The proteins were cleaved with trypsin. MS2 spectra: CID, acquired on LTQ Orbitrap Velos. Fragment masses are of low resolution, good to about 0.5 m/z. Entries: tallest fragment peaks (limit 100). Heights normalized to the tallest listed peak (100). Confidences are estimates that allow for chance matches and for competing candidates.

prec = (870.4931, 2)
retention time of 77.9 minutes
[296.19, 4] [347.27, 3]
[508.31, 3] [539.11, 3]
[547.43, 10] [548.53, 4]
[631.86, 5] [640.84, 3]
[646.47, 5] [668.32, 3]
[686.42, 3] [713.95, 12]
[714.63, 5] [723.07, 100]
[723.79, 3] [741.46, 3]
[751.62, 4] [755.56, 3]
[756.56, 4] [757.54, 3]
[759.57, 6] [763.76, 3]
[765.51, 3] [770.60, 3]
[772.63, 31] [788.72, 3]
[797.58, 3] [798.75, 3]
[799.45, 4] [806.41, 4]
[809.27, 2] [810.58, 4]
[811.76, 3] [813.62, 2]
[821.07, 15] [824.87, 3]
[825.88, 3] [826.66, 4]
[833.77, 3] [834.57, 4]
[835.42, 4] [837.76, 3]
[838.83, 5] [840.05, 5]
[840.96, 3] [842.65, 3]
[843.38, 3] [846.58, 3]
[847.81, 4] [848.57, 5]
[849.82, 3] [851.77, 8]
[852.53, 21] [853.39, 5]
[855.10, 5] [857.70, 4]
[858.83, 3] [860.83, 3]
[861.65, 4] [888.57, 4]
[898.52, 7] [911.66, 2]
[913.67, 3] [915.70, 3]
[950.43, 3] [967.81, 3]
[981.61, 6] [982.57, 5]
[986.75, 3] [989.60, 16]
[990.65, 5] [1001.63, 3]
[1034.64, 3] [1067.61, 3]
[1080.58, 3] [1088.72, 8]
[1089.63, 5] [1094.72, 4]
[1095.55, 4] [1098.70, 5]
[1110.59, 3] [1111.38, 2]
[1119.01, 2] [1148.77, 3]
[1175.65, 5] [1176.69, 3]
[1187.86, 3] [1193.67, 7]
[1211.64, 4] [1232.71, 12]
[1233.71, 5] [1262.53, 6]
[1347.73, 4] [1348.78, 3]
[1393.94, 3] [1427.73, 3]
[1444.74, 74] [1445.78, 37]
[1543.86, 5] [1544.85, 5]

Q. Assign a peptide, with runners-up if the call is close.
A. VPVPDGSVTELVSILSK
Reliability: 0.99

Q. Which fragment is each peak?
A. y(3) = 347.27, y(5) = 547.43, y(6) = 646.47, y(7) = 759.57, y(8) = 888.57, y(9) = 989.60, y(10) = 1088.72, y(12) = 1232.71, y(13) = 1347.73, y(14) = 1444.74, y(14)++ = 723.07, y(15) = 1543.86, y(15)++ = 772.63, y(16)++ = 821.07, b(3) = 296.19, b(5) = 508.31, b(9) = 852.53, b(10) = 981.61, b(11) = 1094.72, b(12) = 1193.67, b(14) = 1393.94, y(14)-H2O++ = 713.95, b(9)-H2O = 834.57, y(5) isotope = 548.53, b(9) isotope = 853.39, y(9) isotope = 990.65, y(10) isotope = 1089.63, y(12) isotope = 1233.71, y(13) isotope = 1348.78, y(14) isotope = 1445.78, y(15) isotope = 1544.85